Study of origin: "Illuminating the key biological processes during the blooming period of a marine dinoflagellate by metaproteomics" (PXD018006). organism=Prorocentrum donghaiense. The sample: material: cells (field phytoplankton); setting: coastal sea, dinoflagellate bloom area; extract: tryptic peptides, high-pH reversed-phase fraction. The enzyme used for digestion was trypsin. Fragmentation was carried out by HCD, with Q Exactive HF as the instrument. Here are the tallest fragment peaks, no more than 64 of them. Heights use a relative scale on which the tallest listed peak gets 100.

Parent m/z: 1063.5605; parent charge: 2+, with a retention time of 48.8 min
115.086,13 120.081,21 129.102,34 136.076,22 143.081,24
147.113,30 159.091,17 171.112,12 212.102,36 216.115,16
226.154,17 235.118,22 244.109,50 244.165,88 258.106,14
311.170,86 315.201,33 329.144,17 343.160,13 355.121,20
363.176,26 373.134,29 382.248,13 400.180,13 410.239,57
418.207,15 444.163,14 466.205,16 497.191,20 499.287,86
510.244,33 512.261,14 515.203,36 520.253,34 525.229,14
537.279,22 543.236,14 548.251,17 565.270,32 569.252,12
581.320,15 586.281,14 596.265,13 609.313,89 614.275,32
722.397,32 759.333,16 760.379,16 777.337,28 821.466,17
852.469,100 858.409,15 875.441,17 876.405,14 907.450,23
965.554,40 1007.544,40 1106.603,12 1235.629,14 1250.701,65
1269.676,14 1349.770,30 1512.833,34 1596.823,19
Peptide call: AAEGADVYVWVLPHQFVPK - confident, 99%
Calculated mass: 2125.0997 Da
Mass error: +3.2 ppm
Share of listed intensity explained: 53%
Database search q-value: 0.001
From protein: Glycerol-3-phosphate dehydrogenase [NAD(+)] (PCOR1329_LOCUS69153, A0ABN9WT98)
Location: 57-75
Neutral mass: 2125.106 Da
Order taken from the database: E3-G4, W10-V11, P13-V17
Fragment assignments:
- 147.11: y1+
- 244.17: y2+
- 852.47: y7+
- 965.55: y8+
- 1250.70: y10+
- 1349.77: y11+
- 1512.83: y12+
- 143.08: b2+
- 329.14: b4+
- 400.18: b5+
- 515.20: b6+
- 614.28: b7+
- 777.34: b8+
- 876.41: b9+
- 129.10: y1-H2O+
- 226.15: y2-H2O+
- 497.19: b6-H2O+
- 596.27: b7-H2O+
- 759.33: b8-H2O+
- 115.09: a2+
- 586.28: a7+
- 258.11: int AEG
- 343.16: int GADV
- 363.18: int PHQ
- 373.13: int EGAD
- 510.24: int PHQF
- 512.26: int HQFV
- 609.31: int PHQFV
- 120.08: Imm-F
- 136.08: Imm-Y
- 159.09: Imm-W